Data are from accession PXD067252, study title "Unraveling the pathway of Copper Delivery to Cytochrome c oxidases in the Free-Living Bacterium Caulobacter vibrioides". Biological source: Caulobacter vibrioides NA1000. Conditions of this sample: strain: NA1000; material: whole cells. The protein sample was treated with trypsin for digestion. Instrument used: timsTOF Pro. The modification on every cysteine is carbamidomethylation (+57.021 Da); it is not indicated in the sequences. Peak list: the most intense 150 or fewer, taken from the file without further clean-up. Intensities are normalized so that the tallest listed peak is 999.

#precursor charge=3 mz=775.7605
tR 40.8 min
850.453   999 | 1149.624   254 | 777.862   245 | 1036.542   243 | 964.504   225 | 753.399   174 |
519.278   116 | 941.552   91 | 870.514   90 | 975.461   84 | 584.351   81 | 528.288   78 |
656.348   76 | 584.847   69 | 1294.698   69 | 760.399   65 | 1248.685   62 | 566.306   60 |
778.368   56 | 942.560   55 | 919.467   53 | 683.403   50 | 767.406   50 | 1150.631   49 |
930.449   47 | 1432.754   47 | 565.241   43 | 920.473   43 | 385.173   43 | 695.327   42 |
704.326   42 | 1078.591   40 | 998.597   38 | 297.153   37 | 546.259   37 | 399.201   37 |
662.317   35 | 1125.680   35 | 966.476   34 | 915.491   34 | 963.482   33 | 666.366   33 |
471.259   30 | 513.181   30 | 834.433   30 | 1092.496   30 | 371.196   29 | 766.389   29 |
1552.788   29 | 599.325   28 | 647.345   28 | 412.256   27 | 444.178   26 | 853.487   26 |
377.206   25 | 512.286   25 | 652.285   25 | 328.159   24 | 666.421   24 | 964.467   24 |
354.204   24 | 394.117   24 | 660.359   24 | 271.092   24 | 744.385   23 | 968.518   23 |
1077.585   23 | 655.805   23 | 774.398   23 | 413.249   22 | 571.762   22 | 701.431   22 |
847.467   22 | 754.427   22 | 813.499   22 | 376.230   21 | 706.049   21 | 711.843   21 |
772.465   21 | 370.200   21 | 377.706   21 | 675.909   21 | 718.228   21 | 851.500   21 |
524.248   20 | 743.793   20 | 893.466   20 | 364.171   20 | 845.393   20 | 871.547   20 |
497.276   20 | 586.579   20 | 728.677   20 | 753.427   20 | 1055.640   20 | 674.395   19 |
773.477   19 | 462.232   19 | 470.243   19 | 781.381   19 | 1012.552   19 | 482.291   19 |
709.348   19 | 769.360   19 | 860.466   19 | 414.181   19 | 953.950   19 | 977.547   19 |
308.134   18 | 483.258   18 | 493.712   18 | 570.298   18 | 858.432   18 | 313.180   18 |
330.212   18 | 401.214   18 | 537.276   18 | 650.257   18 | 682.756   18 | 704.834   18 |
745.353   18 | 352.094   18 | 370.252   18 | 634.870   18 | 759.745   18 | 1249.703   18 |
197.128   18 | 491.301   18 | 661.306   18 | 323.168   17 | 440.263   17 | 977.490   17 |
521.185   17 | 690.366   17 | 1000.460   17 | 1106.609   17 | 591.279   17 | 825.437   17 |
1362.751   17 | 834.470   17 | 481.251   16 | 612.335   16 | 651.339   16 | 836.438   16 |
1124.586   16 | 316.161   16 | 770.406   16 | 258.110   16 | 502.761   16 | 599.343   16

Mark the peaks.
471.259 = y(4); 528.288 = y(5) +G; 599.325 = y(6) +A; 656.348 = y(7) +G; 753.399 = y(8) +P; 377.206 = y(8)++; 850.453 = y(9) +P; 964.504 = y(10) +N; 1077.585 = y(11) +L; 1106.609 = y(24)++; 512.286 = b(6); 666.366 = b(8) +GP; 1036.542 = b(12); 1149.624 = b(13) +L; 1248.685 = b(14) +V; 258.110 = int GEA; 328.159 = int AAGQ; 371.196 = int LGEA; 377.706 = y(8)++ isotope; 1150.631 = b(13) isotope

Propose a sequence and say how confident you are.
1. IAAGQAGPLGEALVLNPPGAGPQAR (confidence 99%)